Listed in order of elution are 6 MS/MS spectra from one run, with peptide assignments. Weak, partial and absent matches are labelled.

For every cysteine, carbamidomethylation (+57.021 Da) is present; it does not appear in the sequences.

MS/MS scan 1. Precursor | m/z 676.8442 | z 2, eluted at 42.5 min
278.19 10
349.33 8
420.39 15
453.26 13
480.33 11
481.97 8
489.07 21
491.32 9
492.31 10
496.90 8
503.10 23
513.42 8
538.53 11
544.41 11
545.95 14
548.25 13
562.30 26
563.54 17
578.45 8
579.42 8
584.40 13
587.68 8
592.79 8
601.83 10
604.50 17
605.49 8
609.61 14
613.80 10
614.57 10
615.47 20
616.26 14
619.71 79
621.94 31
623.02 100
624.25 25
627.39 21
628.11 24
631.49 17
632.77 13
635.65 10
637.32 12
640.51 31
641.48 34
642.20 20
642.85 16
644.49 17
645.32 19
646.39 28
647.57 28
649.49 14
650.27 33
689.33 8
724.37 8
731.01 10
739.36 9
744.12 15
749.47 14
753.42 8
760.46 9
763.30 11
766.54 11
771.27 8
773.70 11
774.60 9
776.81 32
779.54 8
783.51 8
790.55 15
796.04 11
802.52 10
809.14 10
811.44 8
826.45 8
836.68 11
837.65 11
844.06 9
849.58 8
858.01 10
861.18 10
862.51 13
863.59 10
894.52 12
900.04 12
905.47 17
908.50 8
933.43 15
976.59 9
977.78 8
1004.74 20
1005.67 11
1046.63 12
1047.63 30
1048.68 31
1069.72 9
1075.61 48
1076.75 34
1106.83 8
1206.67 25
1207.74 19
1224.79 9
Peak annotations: 278.19 is y2, 349.33 is y3, 420.39 is y4, 491.32 is y5, 604.50 is y6, 749.47 is b6, 862.51 is b7, 933.43 is b8, 1075.61 is b10, 1206.67 is b11, 605.49 is y6 isotope, 1076.75 is b10 isotope, 1207.74 is b11 isotope
Matches:
1) VFGRCELAAAMK 90%

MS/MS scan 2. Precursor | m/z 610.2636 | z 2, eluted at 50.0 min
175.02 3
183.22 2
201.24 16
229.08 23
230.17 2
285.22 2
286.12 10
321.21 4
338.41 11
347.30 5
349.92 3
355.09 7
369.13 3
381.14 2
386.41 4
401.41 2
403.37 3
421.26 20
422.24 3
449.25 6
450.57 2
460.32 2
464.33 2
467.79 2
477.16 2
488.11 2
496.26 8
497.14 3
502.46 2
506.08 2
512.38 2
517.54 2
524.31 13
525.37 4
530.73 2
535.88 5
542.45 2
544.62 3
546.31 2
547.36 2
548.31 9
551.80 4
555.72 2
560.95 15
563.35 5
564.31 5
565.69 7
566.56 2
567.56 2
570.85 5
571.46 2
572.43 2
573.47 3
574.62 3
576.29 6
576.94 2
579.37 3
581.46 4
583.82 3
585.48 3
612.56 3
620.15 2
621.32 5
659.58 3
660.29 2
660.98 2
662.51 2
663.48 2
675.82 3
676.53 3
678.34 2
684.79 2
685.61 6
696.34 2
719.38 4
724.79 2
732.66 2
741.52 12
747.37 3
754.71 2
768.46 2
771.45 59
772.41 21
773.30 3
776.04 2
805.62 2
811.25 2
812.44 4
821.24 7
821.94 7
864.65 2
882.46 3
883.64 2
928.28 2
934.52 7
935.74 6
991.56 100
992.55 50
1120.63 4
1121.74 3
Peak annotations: 338.41 is y2, 524.31 is y3, 771.45 is y5, 934.52 is y6, 991.56 is y7, 496.26 is y7(2+), 1120.63 is y8, 560.95 is y8(2+), 229.08 is b2, 286.12 is b3, 449.25 is b4, 882.46 is b7, 321.21 is y2-NH3, 201.24 is a2, 421.26 is a4, 525.37 is y3 isotope, 772.41 is y5 isotope, 883.64 is b7 isotope, 992.55 is y7 isotope, 1121.74 is y8 isotope
Matches:
1) VEGYCSWYR 99%

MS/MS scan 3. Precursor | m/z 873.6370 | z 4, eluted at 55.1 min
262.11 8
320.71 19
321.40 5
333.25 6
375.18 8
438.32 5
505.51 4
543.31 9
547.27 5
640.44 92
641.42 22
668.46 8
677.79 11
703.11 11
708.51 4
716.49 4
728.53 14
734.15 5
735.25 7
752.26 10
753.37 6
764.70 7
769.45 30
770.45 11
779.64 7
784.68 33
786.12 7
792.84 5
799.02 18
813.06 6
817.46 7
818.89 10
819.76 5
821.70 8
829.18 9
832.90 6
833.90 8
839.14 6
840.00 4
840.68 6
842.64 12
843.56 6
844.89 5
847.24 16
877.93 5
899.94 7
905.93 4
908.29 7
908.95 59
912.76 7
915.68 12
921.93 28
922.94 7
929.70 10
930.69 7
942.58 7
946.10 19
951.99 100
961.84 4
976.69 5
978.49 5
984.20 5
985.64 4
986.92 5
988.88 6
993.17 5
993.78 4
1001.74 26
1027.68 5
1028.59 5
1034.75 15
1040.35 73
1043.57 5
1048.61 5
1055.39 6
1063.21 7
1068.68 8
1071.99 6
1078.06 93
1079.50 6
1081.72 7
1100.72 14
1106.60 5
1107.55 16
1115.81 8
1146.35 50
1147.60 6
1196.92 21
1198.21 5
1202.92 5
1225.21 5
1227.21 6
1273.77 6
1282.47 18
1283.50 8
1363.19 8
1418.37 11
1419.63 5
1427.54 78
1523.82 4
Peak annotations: 262.11 is y2, 375.18 is y3, 543.31 is y5, 640.44 is y6, 320.71 is y6(2+), 769.45 is y7, 929.70 is y8, 1043.57 is y9, 1100.72 is y10, 728.53 is b6, 677.79 is b12(2+), 784.68 is b14(2+), 921.93 is b16(2+), 1001.74 is b17(2+), 1081.72 is b18(2+), 1146.35 is b19(2+), 1196.92 is b20(2+), 1225.21 is b21(2+), 1282.47 is b22(2+), 1523.82 is b26(2+), 668.46 is b17(3+) or b12-H2O(2+), 641.42 is y6 isotope, 770.45 is y7 isotope, 930.69 is y8 isotope
Matches:
1) ARNTWVPVEGSRDVCNCCETGNCEPPALSR 99%

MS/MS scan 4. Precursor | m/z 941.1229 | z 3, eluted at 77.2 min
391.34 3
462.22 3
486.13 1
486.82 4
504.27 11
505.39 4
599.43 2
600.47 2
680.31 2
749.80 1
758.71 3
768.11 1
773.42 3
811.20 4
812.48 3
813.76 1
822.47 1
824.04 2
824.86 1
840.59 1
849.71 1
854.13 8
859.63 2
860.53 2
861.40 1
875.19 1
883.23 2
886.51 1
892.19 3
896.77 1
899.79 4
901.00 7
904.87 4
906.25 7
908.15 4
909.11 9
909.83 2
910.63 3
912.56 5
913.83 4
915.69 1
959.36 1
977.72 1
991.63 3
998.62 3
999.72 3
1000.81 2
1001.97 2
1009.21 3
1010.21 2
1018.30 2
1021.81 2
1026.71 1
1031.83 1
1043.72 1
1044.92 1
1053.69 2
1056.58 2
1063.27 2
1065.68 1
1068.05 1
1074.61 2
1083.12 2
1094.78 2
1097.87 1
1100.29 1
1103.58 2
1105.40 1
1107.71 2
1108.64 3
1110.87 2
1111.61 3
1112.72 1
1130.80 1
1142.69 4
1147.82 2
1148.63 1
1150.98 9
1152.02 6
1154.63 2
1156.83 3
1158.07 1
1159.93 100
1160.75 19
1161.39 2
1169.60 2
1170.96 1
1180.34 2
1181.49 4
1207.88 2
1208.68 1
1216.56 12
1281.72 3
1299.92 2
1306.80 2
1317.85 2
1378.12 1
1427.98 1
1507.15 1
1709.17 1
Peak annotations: 462.22 is y4, 812.48 is y7, 998.62 is y9, 1156.83 is y11, 758.71 is y14(2+), 1009.21 is y19(2+), 1159.93 is y22(2+), 1216.56 is y23(2+), 854.13 is y24(3+), 391.34 is b3, 504.27 is b4, 912.56 is b17(2+), 1053.69 is b20-H2O(2+), 1150.98 is y22-H2O(2+) or y22-NH3(2+), 505.39 is b4 isotope, 999.72 is y9 isotope
Matches:
1) FDKLPGFGDSIEAQCGTSVNVHSSLR 99%

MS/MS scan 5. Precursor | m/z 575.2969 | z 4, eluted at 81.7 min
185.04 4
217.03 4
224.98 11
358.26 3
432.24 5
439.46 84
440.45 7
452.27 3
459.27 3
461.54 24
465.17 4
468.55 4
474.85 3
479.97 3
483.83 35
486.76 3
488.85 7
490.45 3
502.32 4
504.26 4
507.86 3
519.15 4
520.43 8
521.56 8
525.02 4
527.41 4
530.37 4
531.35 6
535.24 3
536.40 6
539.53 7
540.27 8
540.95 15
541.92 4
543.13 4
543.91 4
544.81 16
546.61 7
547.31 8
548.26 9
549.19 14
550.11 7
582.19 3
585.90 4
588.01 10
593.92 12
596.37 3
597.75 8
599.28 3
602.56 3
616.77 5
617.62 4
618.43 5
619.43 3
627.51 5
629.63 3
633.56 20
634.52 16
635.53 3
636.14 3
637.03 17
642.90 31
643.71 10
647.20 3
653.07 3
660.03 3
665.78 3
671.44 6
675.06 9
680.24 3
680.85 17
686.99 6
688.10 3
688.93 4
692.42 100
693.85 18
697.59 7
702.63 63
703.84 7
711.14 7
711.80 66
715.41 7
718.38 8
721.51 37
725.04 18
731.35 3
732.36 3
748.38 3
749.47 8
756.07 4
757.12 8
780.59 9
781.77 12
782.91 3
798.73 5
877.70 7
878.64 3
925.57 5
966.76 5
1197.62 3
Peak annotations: 520.43 is y4, 633.56 is y5, 780.59 is y6, 877.70 is y7, 439.46 is y7(2+), 544.81 is y13(3+), 692.42 is y17(3+), 721.51 is y18(3+), 224.98 is b2, 711.80 is b12(2+), 593.92 is b15(3+), 718.38 is b18(3+), 540.95 is b9-H2O(2+), 702.63 is b12-H2O(2+), 588.01 is y14(3+) or b15-H2O(3+), 642.90 is b11(2+) or b16(3+), 878.64 is y7 isotope
Matches:
1) HSPESEQFRADHPFLFLIK 99%

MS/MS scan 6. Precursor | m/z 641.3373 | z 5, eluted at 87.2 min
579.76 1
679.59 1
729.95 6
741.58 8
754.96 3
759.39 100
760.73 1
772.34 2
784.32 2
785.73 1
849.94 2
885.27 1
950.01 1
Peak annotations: none made
Matches:
1) AVAGSHPVAVQCQEAQLVVTVHRDLFGTGR 60%
2) something unlisted 40%

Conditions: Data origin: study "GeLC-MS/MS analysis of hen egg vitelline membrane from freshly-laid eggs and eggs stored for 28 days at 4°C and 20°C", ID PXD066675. Species: Gallus gallus. The study asks how the proteome of the hen egg vitelline membrane changes during 28 days of egg storage at 4 °C and at 20 °C. Membranes from freshly laid eggs and from stored eggs were pooled (six pools of four eggs per condition) and analysed by label-free GeLC-MS/MS in technical triplicate. Recorded for this sample: strain: Lohmann Tradition laying hens; material: egg vitelline membrane; time: 28 days storage; treatment: storage at 4 °C. For digestion, trypsin was used. Instrument: LTQ Orbitrap Velos. Fragment m/z values are accurate only to about 0.5.